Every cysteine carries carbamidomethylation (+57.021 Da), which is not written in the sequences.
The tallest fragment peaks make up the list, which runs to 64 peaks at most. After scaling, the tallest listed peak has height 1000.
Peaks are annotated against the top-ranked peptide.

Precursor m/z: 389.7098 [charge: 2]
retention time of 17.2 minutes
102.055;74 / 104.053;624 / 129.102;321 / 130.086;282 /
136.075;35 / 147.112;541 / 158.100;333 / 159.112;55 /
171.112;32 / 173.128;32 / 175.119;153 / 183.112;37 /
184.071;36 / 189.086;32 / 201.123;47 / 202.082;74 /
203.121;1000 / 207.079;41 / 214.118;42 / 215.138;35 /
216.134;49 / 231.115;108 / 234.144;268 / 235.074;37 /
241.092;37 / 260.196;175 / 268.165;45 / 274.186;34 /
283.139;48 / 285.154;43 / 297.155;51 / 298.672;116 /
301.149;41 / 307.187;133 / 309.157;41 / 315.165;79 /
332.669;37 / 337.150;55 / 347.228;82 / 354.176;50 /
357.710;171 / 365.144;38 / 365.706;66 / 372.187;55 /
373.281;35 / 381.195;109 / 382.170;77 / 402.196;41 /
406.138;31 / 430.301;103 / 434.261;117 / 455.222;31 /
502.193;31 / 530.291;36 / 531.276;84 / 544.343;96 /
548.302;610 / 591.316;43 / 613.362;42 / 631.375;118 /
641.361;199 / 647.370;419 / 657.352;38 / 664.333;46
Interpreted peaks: 147.11 -> y1 +K | 260.20 -> y2 +I | 373.28 -> y3 +L | 430.30 -> y4 +G | 544.34 -> y5 +N | 631.38 -> y6 +S | 235.07 -> b2 +M[+15.9949]S | 406.14 -> b4 +NG | 129.10 -> y1-H2O | 130.09 -> y1-NH3 | 613.36 -> y6-H2O | 307.19 -> y6-H2O 2+ | 455.22 -> b5-CH4SO | 502.19 -> b5-NH3 | 207.08 -> a2 | 357.71 -> parent-CH4SO 2+ | 381.20 -> parent-NH3 2+ | 285.15 -> NGL internal | 372.19 -> SNGL internal | 104.05 -> immonium M
Suggested sequence: M[+15.9949]SNGLIK
Certainty: 98%
Mods: oxidation on M1
Elemental formula: C32H59N9O11S
Precursor mass error: -0.5 ppm
Matched intensity: 38%
Cleavages seen: 6 of 6
Likely also present: MVNSLSK, 2+, precursor 389.71. Ions: 231.12 -> b2 | 234.14 -> y2 | 347.23 -> y3 | 434.26 -> y4 | 548.30 -> y5 | 647.37 -> y6

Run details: The material is from Marchantia polymorpha. The sample: run type: fraction series; material: thallus with rhizoids; pooled conditions: Tak-1, Tak-2, Mpfer-1, Mpmri-1; extract: strong cation exchange fractionation; fraction: SCX fraction 5. Digested with trypsin. Spectra were recorded on Q Exactive Plus using HCD fragmentation.